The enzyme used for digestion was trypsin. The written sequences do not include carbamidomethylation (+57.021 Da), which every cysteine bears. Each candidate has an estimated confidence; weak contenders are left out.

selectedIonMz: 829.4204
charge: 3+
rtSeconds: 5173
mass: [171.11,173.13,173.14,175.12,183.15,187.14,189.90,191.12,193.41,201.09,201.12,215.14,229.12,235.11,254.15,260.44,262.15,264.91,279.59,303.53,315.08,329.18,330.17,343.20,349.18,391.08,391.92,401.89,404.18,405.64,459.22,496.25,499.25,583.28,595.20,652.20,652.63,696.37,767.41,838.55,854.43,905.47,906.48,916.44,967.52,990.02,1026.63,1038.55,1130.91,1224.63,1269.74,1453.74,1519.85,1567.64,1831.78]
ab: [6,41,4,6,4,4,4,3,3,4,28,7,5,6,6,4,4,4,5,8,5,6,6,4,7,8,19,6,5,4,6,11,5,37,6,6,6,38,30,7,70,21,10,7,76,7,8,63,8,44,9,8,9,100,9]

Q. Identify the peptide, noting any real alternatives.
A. TVTSGASSASALTQWALSALSFSSR
Reliability: 0.99

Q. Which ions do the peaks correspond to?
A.
967.52: y9
854.43: y8
1038.55: y10
1224.63: y11
173.13: a2
696.37: y6
583.28: y5
767.41: y7
201.12: b2
496.25: y4
1453.74: y13
349.18: y3
215.14: internal-LT
175.12: y1
235.11: internal-SF
499.25: b6-H2O
262.15: y2
187.14: internal-LT-CO

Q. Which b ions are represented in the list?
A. b2.

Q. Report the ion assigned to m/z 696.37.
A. m/z 696.37 represents y6, namely the last 6 residues (LSFSSR), charge 1+.

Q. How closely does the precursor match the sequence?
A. From the calculated m/z, 829.4222, an error of -2.2 ppm follows.